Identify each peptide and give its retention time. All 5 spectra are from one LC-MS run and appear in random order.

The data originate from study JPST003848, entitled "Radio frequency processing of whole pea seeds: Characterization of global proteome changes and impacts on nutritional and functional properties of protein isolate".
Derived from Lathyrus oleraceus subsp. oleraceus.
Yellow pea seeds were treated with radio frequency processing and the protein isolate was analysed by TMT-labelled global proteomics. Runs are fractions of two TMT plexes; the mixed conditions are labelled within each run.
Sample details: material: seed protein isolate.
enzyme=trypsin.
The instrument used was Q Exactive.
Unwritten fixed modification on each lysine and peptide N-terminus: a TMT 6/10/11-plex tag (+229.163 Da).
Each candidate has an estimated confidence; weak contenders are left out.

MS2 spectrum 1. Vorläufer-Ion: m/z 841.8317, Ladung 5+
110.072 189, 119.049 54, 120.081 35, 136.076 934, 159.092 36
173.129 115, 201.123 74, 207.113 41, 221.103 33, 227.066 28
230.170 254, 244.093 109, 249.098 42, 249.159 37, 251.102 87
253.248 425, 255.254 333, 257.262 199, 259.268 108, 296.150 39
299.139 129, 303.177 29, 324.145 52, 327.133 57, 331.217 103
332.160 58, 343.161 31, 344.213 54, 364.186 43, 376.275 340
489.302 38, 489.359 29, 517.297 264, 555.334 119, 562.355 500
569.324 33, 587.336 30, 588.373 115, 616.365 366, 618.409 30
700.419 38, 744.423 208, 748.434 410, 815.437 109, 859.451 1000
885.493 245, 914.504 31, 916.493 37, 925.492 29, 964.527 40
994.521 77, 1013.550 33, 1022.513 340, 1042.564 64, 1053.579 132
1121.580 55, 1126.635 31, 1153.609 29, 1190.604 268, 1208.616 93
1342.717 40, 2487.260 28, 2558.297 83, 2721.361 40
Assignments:
859.451: b5
136.076: imm Y
562.355: y2
748.434: y3
616.365: b3
1022.513: b6
376.275: y1
1190.604: b8-H2O
517.297: b2
230.170: tag ion
885.493: y4
744.423: b4
110.072: imm H
299.139: int YY-CO
588.373: a3
173.129: int SL-CO
244.093: int QD
331.217: b1
1208.616: b8
2558.297: y17
994.521: a6
201.123: int SL
327.133: int YY
1121.580: b7
324.145: int HW
364.186: int SLY
1342.717: y8
2721.361: y18
296.150: int HW-CO
700.419: int NDIK
489.302: a2
159.092: imm W
1013.550: y5
1126.635: y6
343.161: int VQD
587.336: int KND
2487.260: y16
Ranking: {"TWVQDYVSLYYATDNDIKNDSELQHWWK": "very high, 99%"}
RT: 85.2 min

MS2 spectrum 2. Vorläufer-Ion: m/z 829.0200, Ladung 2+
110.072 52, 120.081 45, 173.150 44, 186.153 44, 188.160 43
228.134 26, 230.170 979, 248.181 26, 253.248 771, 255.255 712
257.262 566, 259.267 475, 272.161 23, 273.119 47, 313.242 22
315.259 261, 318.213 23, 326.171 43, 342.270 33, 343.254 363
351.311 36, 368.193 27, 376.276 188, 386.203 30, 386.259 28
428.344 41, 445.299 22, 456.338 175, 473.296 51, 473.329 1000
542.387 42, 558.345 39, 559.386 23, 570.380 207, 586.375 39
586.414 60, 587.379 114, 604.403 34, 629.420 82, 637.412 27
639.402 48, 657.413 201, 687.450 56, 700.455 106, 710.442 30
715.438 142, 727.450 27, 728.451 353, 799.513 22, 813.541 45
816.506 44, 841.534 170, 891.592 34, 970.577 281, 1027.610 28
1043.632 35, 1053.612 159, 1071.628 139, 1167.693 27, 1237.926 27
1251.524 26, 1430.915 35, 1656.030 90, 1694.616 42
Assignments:
473.329: y2
230.170: tag ion
343.254: b1
728.451: b5
970.577: b7
315.259: a1
570.380: b3
657.413: b4
376.276: y1
456.338: b2
841.534: b6
1053.612: b8-H2O
1071.628: b8
700.455: a5
629.420: a4
586.414: y3
639.402: b4-H2O
273.119: int NSA
813.541: a6
816.506: y5
542.387: a3
428.344: a2
1043.632: a8
386.203: int LNSA
710.442: b5-H2O
228.134: int LN
272.161: int SAI
Ranking: {"ILNSAIETIPK": "very high, 99%"}
RT: 65.2 min

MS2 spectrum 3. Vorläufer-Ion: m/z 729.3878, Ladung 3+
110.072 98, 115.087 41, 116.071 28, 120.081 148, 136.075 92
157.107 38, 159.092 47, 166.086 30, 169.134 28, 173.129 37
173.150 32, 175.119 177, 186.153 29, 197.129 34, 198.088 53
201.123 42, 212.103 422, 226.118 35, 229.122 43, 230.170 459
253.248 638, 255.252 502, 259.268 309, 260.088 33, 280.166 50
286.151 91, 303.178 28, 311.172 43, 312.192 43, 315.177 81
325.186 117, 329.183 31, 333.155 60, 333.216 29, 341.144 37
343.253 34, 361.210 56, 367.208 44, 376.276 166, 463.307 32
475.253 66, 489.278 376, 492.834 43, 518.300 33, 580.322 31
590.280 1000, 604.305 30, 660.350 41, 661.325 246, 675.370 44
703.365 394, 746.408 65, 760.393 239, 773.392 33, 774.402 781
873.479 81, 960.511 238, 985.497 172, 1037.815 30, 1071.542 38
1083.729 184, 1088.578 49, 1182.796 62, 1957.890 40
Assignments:
590.280: b3
774.402: b5
230.170: tag ion
212.103: int PN
703.365: b4
489.278: y5
661.325: y7
760.393: y8
960.511: y10
175.119: y1
985.497: b7
325.186: int PNL
286.151: y3-NH3
873.479: y9
475.253: b2
746.408: a5
361.210: b1
1088.578: y11
675.370: a4
311.172: int LQS-H2O
201.123: int SL
157.107: y1-H2O
1071.542: y11-NH3
173.129: int SL-CO
260.088: int GDS
329.183: int LQS
604.305: y6
333.216: a1
303.178: y3
Ranking: {"MNDIAPNLQSLVGDSVGAR": "very high, 99%"}
RT: 74.7 min

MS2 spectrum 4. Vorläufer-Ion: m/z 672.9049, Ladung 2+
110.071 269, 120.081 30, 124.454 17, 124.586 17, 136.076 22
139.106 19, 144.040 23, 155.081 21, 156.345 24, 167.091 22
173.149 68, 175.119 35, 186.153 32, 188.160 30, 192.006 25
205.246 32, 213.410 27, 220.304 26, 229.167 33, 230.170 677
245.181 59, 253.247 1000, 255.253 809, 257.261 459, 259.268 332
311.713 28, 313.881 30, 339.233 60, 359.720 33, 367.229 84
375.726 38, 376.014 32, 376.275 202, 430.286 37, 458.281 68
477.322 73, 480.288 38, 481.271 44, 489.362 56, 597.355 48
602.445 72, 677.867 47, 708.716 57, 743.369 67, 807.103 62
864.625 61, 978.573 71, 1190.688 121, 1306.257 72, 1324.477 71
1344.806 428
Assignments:
230.170: tag ion
1344.806: precursor
110.071: imm H
376.275: y1
367.229: b1
602.445: y3
978.573: y6
743.369: b4
339.233: a1
489.362: y2
481.271: b2
120.081: imm F
Ranking: {"HNFDLLK": "very high, 98%"}
RT: 44.9 min

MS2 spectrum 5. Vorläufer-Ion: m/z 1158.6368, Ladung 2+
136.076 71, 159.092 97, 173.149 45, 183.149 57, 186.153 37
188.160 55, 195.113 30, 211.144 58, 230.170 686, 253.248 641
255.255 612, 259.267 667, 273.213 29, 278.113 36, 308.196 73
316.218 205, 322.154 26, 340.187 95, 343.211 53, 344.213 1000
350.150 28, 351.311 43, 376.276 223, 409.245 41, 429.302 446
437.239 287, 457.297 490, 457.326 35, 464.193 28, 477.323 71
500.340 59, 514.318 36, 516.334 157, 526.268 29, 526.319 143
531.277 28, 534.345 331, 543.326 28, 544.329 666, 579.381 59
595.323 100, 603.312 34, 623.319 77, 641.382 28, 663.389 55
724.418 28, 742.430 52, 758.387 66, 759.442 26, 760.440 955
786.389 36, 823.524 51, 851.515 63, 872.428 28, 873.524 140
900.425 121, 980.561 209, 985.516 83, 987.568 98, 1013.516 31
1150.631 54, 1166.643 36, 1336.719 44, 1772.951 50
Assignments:
344.213: b1
760.440: y5
230.170: tag ion
544.329: b3
457.297: b2
429.302: a2
534.345: y3
437.239: int PPLE
376.276: y1
980.561: b7
316.218: a1
516.334: a3
526.319: b3-H2O
873.524: y6
987.568: y7
159.092: imm W
340.187: int PLE
623.319: int PPLEW
308.196: int PPL
136.076: imm Y
477.323: y2
851.515: b6
211.144: int PL
183.149: int PL-CO
663.389: y4
1150.631: y8
742.430: y5-H2O
823.524: a6
1772.951: y13
1336.719: y9
278.113: int YN
1166.643: b8
195.113: int PP
526.268: int PLEW
464.193: int WYN
641.382: b4
350.150: int WY
322.154: int WY-CO
Ranking: {"NISPPLEWYNLPEGTK": "very high, 99%"}
RT: 74.0 min